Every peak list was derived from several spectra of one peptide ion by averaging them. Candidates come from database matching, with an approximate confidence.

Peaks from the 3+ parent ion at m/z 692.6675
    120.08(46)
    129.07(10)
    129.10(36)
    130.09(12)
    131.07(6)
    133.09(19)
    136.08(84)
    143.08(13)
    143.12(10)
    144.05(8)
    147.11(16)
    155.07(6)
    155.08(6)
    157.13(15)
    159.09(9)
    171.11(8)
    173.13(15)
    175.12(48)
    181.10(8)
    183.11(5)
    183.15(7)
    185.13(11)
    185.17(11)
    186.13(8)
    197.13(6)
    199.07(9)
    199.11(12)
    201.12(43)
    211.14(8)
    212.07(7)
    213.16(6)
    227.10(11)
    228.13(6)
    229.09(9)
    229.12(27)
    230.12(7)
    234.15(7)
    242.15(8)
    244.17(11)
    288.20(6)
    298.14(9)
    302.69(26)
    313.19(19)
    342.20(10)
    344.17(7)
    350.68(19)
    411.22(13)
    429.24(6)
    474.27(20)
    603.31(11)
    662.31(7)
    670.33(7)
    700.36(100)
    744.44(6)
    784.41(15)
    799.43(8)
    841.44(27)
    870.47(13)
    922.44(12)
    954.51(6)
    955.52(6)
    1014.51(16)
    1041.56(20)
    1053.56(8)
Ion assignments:
ion	m/z
y1+ +R	175.12
y4+ +ALD	474.27
y5+ +E	603.31
y6+ +P	700.36
y6++	350.68
y7+ +V	799.43
y8+ +A	870.47
b2+ +AL	185.13
b3+ +Q	313.19
a2+	157.13
int(PEA)	298.14
int(PEAL)	411.22
imm Y	136.08
Proposed peptide: ALQVGTDEDGGYAVPEALDR
Confidence: 0.90
PTMs: none
Elemental formula: C88H138N24O34
Monoisotopic mass: 2074.9807 Da
Explained intensity: 37%
Backbone bonds with an ion: 8 of 19

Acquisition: Sampled organism(s): Escherichia coli. Peptide fragmentation: HCD.